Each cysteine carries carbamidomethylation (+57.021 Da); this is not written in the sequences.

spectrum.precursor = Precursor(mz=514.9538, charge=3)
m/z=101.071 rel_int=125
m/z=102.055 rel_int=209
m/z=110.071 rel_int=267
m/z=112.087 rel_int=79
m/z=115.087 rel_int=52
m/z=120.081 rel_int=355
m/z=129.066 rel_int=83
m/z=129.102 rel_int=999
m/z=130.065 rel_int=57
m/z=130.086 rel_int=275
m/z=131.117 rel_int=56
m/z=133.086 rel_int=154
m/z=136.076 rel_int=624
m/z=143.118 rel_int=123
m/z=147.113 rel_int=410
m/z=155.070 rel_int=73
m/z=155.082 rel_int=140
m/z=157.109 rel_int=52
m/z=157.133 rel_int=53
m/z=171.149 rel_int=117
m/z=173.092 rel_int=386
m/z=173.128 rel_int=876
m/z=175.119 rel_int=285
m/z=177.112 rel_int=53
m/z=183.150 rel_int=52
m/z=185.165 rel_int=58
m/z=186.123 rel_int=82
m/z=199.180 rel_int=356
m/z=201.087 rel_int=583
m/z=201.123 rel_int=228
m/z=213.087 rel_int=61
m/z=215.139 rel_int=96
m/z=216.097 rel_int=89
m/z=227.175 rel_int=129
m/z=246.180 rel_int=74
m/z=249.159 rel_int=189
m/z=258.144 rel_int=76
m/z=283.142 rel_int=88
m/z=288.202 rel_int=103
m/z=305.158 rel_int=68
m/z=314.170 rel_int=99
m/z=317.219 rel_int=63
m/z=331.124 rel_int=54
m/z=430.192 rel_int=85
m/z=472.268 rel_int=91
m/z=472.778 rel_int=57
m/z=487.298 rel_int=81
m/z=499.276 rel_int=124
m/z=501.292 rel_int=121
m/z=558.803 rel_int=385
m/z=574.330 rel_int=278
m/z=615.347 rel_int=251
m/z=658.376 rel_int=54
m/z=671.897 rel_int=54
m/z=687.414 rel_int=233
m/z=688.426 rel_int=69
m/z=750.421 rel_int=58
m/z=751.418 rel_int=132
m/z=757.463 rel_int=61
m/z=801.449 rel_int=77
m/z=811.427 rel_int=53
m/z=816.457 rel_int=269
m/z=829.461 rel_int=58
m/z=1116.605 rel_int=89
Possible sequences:
#1 AEILN[+0.9840]GKEISAQIR	0.99
PTMs: deamidation on N5
Molecular formula: C66H115N19O23
Calculated monoisotopic mass: 1541.8413 Da
From protein: C-1-tetrahydrofolate synthase, cytoplasmic (MTHFD1, P11586)
Observed mass: 1541.840 Da
Order not shown by the fragments: A1-E2, A11-Q12
Ions assigned: y1 = 175.119, y2 = 288.202, y4 = 487.298, y5 = 574.330, y6 = 687.414, y7 = 816.457, y8^2+ = 472.778, y9^2+ = 501.292, y10 = 1116.605, y10^2+ = 558.803, y11^2+ = 615.347, b2 = 201.087, b3 = 314.170, y1-H2O = 157.109, a2 = 173.092, int N[+0.9840]GKE = 430.192, Q immonium = 101.071, E immonium = 102.055, R-NH3 immonium = 112.087

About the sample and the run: This sample is of Homo sapiens origin. Conditions of this sample: strain: primary erythroid progenitor (CFU-E) cells; material: whole cell lysate; clinical group: healthy donor; treatment: unstimulated, growth factor deprived; method: label-free LC-MS/MS, Q Exactive. The technique used to fragment the peptides was HCD.